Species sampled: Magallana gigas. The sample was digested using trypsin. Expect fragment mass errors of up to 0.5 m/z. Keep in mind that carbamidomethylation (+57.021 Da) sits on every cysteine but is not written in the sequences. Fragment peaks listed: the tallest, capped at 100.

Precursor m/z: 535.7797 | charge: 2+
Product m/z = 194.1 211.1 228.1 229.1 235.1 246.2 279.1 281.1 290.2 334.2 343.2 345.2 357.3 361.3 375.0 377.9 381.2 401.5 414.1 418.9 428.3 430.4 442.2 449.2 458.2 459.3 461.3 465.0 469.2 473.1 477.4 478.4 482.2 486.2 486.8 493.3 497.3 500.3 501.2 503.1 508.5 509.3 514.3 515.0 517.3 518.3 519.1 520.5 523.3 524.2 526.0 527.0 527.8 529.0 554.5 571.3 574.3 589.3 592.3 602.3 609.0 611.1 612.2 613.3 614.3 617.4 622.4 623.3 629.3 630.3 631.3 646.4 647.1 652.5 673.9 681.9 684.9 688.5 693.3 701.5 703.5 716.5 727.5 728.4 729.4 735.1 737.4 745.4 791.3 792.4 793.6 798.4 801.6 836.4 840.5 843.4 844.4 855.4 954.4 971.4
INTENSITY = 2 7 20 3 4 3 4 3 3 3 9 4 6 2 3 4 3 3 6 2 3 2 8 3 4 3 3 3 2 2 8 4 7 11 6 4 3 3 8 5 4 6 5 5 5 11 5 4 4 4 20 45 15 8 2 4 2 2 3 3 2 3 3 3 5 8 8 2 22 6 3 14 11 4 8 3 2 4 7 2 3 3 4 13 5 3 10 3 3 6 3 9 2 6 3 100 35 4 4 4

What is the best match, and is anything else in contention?
VQDVFTYAK
Conf.: very high
Other contenders: -

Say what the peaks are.
211.1 -> b2-NH3 | 228.1 -> b2 | 343.2 -> b3 | 381.2 -> y3 | 442.2 -> b4 | 482.2 -> y4 | 486.2 -> y8^2+ | 527.0 -> prec-H2O^2+ | 571.3 -> b5-H2O | 589.3 -> b5 | 629.3 -> y5 | 630.3 -> y5 iso1 | 728.4 -> y6 | 729.4 -> y6 iso1 | 836.4 -> b7-NH3 | 843.4 -> y7 | 844.4 -> y7 iso1 | 954.4 -> y8-NH3 | 971.4 -> y8